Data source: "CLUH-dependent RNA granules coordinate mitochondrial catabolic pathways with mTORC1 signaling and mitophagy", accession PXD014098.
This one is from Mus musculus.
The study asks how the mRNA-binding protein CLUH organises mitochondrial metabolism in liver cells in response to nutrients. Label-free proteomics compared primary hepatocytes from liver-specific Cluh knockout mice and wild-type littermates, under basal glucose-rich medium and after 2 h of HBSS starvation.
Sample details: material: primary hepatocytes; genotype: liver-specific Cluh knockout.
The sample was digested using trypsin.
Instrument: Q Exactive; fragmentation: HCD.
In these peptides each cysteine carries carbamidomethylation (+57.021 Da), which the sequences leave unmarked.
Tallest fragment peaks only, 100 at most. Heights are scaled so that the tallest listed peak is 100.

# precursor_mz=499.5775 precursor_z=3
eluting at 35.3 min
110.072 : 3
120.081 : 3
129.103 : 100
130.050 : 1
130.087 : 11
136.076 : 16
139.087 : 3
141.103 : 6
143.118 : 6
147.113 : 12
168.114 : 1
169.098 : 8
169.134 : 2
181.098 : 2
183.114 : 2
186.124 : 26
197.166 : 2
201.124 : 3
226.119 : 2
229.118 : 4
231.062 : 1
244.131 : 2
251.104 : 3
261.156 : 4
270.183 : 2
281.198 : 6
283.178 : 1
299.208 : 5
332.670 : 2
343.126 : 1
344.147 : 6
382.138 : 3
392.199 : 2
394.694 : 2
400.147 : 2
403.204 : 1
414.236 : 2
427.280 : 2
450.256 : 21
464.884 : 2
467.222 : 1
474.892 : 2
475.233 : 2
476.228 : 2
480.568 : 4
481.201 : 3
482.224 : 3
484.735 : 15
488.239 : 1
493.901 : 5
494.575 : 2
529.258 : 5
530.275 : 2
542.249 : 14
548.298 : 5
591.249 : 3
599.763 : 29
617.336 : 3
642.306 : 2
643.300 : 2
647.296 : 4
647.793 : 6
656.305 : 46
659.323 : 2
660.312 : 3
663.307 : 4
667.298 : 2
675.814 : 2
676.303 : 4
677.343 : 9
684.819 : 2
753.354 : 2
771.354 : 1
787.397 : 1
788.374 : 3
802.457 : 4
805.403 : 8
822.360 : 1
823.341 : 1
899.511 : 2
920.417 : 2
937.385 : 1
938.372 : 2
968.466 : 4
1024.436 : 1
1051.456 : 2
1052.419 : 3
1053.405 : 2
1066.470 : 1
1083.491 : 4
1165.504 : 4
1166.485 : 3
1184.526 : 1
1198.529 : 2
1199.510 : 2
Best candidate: GKLDDYQERMNK
Confidence: 99%
Mods: none; Chemical formula: C62H101N19O22S; Monoisotopic mass: 1495.7089 Da; Backbone bonds with an ion: 11 of 11; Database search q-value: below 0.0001; From protein: Caprin-1 (Caprin1, Q60865); Protein positions: 71-82; Taxon: Mus musculus; Observed mass: 1495.711 Da; Order not shown by the fragments: none
Peak assignments:
  129.103 y1-H2O
  130.087 y1-NH3
  136.076 Imm-Y
  141.103 b3-H2O²⁺
  147.113 y1
  168.114 b2-H2O
  169.098 b2-NH3
  186.124 b2
  201.124 LD-CO internal
  229.118 LD internal
  231.062 DD internal
  244.131 y2-NH3
  261.156 y2
  281.198 b3-H2O
  299.208 b3
  344.147 LDD internal
  392.199 y3
  394.694 y6-NH3²⁺
  403.204 y6²⁺
  414.236 b4
  476.228 y7-NH3²⁺
  480.568 y11³⁺
  484.735 y7²⁺
  493.901 prec-NH3³⁺
  529.258 b5
  542.249 y8²⁺
  548.298 y4
  591.249 y9-NH3²⁺
  599.763 y9²⁺
  647.296 y10-H2O²⁺
  647.793 y10-NH3²⁺
  656.305 y10²⁺
  660.312 y5-NH3
  667.298 b11-NH3²⁺
  675.814 b11²⁺
  677.343 y5
  787.397 y6-H2O
  788.374 y6-NH3
  805.403 y6
  968.466 y7
  1066.470 y8-NH3
  1083.491 y8
  1198.529 y9